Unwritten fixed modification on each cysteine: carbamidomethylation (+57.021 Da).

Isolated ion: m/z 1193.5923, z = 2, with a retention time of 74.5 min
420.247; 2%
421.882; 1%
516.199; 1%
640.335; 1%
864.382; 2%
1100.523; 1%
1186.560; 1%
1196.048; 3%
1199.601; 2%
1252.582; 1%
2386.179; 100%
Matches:
#1 KDNDDYLPLIPANNWNNTIR (0.30)
#2 KDNDDYLPLIPANNWNNTLR (0.30)
#3 something unlisted (0.40)
Leucine and isoleucine cannot be told apart here.
Precursor neutral mass: 2385.170 Da
Fragment ions for the first candidate:
b7 864.382
y10 1199.601
prec 2386.179

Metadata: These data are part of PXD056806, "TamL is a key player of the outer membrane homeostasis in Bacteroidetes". Organism of origin: Flavobacterium johnsoniae. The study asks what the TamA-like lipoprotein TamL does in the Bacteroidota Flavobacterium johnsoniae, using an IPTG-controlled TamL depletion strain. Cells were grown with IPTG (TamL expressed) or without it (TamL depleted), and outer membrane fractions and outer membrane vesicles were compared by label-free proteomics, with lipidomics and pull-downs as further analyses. Sample conditions: medium: CYE medium. The digestion used trypsin. Instrument of acquisition: timsTOF Pro.